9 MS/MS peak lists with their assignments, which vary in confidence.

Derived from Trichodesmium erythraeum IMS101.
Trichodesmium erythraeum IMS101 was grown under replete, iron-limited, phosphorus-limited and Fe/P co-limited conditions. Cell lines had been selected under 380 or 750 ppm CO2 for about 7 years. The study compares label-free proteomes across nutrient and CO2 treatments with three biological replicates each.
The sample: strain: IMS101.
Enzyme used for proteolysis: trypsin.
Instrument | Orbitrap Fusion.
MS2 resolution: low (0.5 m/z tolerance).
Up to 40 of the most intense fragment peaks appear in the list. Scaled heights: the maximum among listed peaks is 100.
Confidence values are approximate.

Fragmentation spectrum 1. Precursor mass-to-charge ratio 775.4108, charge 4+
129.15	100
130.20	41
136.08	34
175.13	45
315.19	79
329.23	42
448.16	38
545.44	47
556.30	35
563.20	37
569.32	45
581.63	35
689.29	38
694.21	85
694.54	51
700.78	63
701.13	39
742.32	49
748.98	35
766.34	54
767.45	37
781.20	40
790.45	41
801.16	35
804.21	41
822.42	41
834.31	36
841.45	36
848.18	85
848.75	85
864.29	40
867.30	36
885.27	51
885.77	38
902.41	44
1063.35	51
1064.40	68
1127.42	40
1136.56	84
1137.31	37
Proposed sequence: KVTVQPGDTVTFKN[+0.9840]GM[+15.9949]LQPHNVIFNPAK as its M+1 isotope (prob. 45%); KVTVQPGDTVTFKNGM[+15.9949]LQPHN[+0.9840]VIFNPAK as its M+1 isotope (prob. 10%)
Assignments (best match):
129.15	100	y1-H2O
130.20	41	?
136.08	34	?
175.13	45	?
315.19	79	y3
329.23	42	b3
448.16	38	?
545.44	47	?
556.30	35	b5
563.20	37	?
569.32	45	?
581.63	35	?
689.29	38	y6
694.21	85	?
694.54	51	?
700.78	63	?
701.13	39	?
742.32	49	?
748.98	35	?
766.34	54	?
767.45	37	?
781.20	40	?
790.45	41	?
801.16	35	?
804.21	41	?
822.42	41	?
834.31	36	?
841.45	36	?
848.18	85	?
848.75	85	y15++
864.29	40	?
867.30	36	?
885.27	51	?
885.77	38	?
902.41	44	y8
1063.35	51	?
1064.40	68	?
1127.42	40	?
1136.56	84	y10
1137.31	37	?

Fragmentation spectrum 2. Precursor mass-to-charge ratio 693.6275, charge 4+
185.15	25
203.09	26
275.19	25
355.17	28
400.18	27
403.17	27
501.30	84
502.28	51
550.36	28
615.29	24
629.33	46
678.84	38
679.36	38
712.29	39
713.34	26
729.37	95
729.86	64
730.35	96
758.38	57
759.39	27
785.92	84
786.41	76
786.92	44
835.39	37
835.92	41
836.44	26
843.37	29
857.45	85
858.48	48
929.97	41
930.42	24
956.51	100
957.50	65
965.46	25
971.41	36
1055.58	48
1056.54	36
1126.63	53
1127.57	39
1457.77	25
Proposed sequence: SALQN[+0.9840]AGSIAGMVLTTEAVVVEKPEKK (prob. 80%)
Assignments:
185.15	25	?
203.09	26	y3++
275.19	25	y2
355.17	28	?
400.18	27	b4
403.17	27	?
501.30	84	y4
502.28	51	?
550.36	28	?
615.29	24	a7
629.33	46	y5
678.84	38	y12++
679.36	38	?
712.29	39	b8-H2O
713.34	26	?
729.37	95	y13++
729.86	64	?
730.35	96	b8
758.38	57	y6
759.39	27	y6 13C
785.92	84	y14++
786.41	76	?
786.92	44	?
835.39	37	?
835.92	41	y15++
836.44	26	?
843.37	29	b9
857.45	85	y7
858.48	48	y7 13C
929.97	41	y17++
930.42	24	?
956.51	100	y8
957.50	65	y8 13C
965.46	25	y18++
971.41	36	b11
1055.58	48	y9
1056.54	36	y9 13C
1126.63	53	y10
1127.57	39	y10 13C
1457.77	25	y13

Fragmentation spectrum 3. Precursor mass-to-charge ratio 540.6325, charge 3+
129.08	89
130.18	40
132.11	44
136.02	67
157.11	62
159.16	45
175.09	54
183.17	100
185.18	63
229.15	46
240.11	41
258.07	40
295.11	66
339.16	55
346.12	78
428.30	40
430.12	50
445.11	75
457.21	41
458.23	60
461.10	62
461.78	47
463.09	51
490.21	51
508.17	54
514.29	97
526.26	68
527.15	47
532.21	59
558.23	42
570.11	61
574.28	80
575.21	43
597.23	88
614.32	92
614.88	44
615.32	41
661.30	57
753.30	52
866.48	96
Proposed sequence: KQSLGM[+15.9949]VEKPIFNL (prob. 99%)
Mass error: +0.3 ppm
Intensity explained: 24%
Assignments:
129.08	89	b2++
130.18	40	?
132.11	44	y1
136.02	67	?
157.11	62	?
159.16	45	?
175.09	54	?
183.17	100	?
185.18	63	?
229.15	46	a2 or b4++
240.11	41	?
258.07	40	?
295.11	66	?
339.16	55	?
346.12	78	?
428.30	40	?
430.12	50	?
445.11	75	b8++
457.21	41	b4
458.23	60	?
461.10	62	?
461.78	47	?
463.09	51	?
490.21	51	?
508.17	54	?
514.29	97	b5
526.26	68	?
527.15	47	?
532.21	59	?
558.23	42	b10++
570.11	61	?
574.28	80	?
575.21	43	?
597.23	88	?
614.32	92	b11++
614.88	44	?
615.32	41	?
661.30	57	b6
753.30	52	?
866.48	96	?

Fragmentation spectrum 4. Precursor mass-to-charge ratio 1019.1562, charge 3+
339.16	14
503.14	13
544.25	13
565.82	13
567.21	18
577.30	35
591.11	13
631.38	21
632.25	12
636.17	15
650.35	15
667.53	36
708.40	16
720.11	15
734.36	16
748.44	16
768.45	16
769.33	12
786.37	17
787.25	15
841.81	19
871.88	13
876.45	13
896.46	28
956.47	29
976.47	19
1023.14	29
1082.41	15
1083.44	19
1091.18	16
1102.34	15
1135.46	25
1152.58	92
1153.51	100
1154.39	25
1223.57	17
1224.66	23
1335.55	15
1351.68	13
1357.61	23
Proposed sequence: PGDSPIQQC[+57.0215]VSTSPSYQAPVSTHAGINTR (prob. 90%)
Mass error: +0.1 ppm
Intensity explained: 34%
Assignments:
339.16	14	b4-H2O
503.14	13	y4
544.25	13	?
565.82	13	?
567.21	18	b6 or y16+++
577.30	35	y11++
591.11	13	?
631.38	21	y6
632.25	12	?
636.17	15	?
650.35	15	?
667.53	36	?
708.40	16	?
720.11	15	?
734.36	16	?
748.44	16	?
768.45	16	y7
769.33	12	?
786.37	17	?
787.25	15	?
841.81	19	?
871.88	13	?
876.45	13	?
896.46	28	?
956.47	29	y9
976.47	19	?
1023.14	29	?
1082.41	15	b10
1083.44	19	?
1091.18	16	?
1102.34	15	?
1135.46	25	?
1152.58	92	y11
1153.51	100	?
1154.39	25	?
1223.57	17	y12
1224.66	23	?
1335.55	15	?
1351.68	13	y13
1357.61	23	b13

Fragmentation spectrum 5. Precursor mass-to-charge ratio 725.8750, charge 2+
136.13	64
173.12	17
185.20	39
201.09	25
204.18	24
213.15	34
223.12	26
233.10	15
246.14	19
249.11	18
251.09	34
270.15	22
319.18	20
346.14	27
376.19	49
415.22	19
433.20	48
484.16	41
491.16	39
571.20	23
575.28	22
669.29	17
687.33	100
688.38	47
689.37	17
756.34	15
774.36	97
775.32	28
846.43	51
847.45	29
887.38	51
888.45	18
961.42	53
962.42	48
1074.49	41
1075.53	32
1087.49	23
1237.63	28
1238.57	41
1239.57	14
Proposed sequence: YSLSILSPVDGN[+0.9840]GK (prob. 98%)
Mass error: +0.2 ppm
Intensity explained: 49%
Assignments:
136.13	64	?
173.12	17	?
185.20	39	?
201.09	25	?
204.18	24	y2
213.15	34	?
223.12	26	a2
233.10	15	b2-H2O
246.14	19	?
249.11	18	?
251.09	34	b2
270.15	22	?
319.18	20	y3
346.14	27	b3-H2O
376.19	49	y4
415.22	19	?
433.20	48	b4-H2O
484.16	41	?
491.16	39	y5
571.20	23	?
575.28	22	?
669.29	17	y7-H2O
687.33	100	y7
688.38	47	y7 13C
689.37	17	?
756.34	15	y8-H2O
774.36	97	y8
775.32	28	y8 13C
846.43	51	?
847.45	29	?
887.38	51	y9
888.45	18	y9 13C
961.42	53	?
962.42	48	?
1074.49	41	?
1075.53	32	?
1087.49	23	y11
1237.63	28	?
1238.57	41	?
1239.57	14	?

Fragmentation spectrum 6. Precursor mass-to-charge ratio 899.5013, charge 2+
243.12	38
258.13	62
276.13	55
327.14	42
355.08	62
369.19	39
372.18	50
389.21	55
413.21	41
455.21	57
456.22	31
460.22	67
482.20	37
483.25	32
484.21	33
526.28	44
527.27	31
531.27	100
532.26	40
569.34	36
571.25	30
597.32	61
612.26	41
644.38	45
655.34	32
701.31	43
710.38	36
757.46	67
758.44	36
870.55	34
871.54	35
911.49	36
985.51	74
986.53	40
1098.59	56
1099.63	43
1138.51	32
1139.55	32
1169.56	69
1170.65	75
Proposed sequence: LGSNQEALDILIAAIEK (prob. 99%)
Mass error: -0.2 ppm
Intensity explained: 52%
Assignments:
243.12	38	?
258.13	62	b3
276.13	55	y2
327.14	42	?
355.08	62	?
369.19	39	?
372.18	50	b4
389.21	55	y3
413.21	41	?
455.21	57	?
456.22	31	?
460.22	67	y4
482.20	37	b5-H2O
483.25	32	?
484.21	33	?
526.28	44	?
527.27	31	?
531.27	100	y5
532.26	40	y5 13C
569.34	36	?
571.25	30	?
597.32	61	?
612.26	41	b6-NH3
644.38	45	y6
655.34	32	?
701.31	43	?
710.38	36	?
757.46	67	y7
758.44	36	y7 13C
870.55	34	y8
871.54	35	?
911.49	36	?
985.51	74	y9
986.53	40	y9 13C
1098.59	56	y10
1099.63	43	y10 13C
1138.51	32	?
1139.55	32	?
1169.56	69	y11
1170.65	75	?

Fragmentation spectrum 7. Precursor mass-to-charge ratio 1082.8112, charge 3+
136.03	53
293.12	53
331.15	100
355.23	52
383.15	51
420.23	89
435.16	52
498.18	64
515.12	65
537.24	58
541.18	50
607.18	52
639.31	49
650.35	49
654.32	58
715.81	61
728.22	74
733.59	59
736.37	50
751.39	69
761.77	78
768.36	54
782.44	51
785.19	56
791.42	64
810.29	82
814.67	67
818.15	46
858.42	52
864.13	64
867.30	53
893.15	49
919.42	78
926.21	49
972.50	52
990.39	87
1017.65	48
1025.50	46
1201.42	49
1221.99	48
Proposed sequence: EVGDFDFGDDPTNLMYEYFAQEIETATK as its M+1 isotope (prob. 90%)
Intensity explained: 27%
Assignments:
136.03	53	immonium Y
293.12	53	?
331.15	100	?
355.23	52	?
383.15	51	b4-H2O
420.23	89	y4
435.16	52	?
498.18	64	?
515.12	65	?
537.24	58	?
541.18	50	?
607.18	52	?
639.31	49	?
650.35	49	?
654.32	58	?
715.81	61	?
728.22	74	?
733.59	59	?
736.37	50	?
751.39	69	?
761.77	78	b14++
768.36	54	?
782.44	51	?
785.19	56	?
791.42	64	y7
810.29	82	b7
814.67	67	?
818.15	46	?
858.42	52	?
864.13	64	?
867.30	53	b8
893.15	49	?
919.42	78	y8
926.21	49	?
972.50	52	?
990.39	87	y9
1017.65	48	?
1025.50	46	?
1201.42	49	?
1221.99	48	?

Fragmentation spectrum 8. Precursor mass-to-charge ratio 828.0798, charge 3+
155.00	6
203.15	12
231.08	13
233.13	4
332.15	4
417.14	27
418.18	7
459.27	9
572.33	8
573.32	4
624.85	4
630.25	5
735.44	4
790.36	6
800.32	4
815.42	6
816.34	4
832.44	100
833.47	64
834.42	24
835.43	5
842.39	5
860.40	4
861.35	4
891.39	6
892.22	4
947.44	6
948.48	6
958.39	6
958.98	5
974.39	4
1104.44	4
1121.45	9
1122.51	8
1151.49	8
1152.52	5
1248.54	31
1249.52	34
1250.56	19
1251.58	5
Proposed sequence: TETDN[+0.9840]GKINFIPGFDPYIGNIR (prob. 90%)
Mass error: -0.0 ppm
Intensity explained: 68%
Assignments:
155.00	6	?
203.15	12	a2
231.08	13	b2
233.13	4	?
332.15	4	b3
417.14	27	y7++
418.18	7	?
459.27	9	y4
572.33	8	y5
573.32	4	?
624.85	4	y11++
630.25	5	?
735.44	4	y6
790.36	6	?
800.32	4	?
815.42	6	y7-NH3
816.34	4	?
832.44	100	y7
833.47	64	y7 13C
834.42	24	?
835.43	5	?
842.39	5	b8-H2O
860.40	4	b8
861.35	4	?
891.39	6	?
892.22	4	?
947.44	6	y8
948.48	6	?
958.39	6	?
958.98	5	?
974.39	4	b9
1104.44	4	b10-NH3
1121.45	9	b10
1122.51	8	b10 13C
1151.49	8	y10
1152.52	5	y10 13C
1248.54	31	y11
1249.52	34	?
1250.56	19	?
1251.58	5	?

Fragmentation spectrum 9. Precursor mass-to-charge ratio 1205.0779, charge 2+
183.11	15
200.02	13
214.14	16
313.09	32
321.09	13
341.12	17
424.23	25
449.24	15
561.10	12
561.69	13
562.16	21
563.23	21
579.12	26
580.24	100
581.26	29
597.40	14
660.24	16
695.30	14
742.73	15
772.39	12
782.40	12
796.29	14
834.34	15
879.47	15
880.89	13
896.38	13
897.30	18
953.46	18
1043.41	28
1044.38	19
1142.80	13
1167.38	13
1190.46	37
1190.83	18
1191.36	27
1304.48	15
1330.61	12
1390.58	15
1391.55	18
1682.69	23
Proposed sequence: QIAQSSLYQSLFFNSN[+0.9840]NQYR (prob. 80%); QIAQSSLYQSLFFNSNN[+0.9840]QYR (prob. 10%)
The peaks do not settle the modification site.
Assignments (best match):
183.11	15	?
200.02	13	?
214.14	16	a2
313.09	32	b3
321.09	13	y2-NH3
341.12	17	?
424.23	25	b4-NH3
449.24	15	y3-NH3
561.10	12	?
561.69	13	?
562.16	21	y4-H2O
563.23	21	y4-NH3
579.12	26	?
580.24	100	y4
581.26	29	y4 13C
597.40	14	b6-H2O
660.24	16	?
695.30	14	y5
742.73	15	?
772.39	12	?
782.40	12	y6
796.29	14	?
834.34	15	?
879.47	15	?
880.89	13	?
896.38	13	y7
897.30	18	?
953.46	18	?
1043.41	28	y8
1044.38	19	y8 13C
1142.80	13	?
1167.38	13	?
1190.46	37	y9
1190.83	18	?
1191.36	27	?
1304.48	15	?
1330.61	12	?
1390.58	15	y11
1391.55	18	?
1682.69	23	?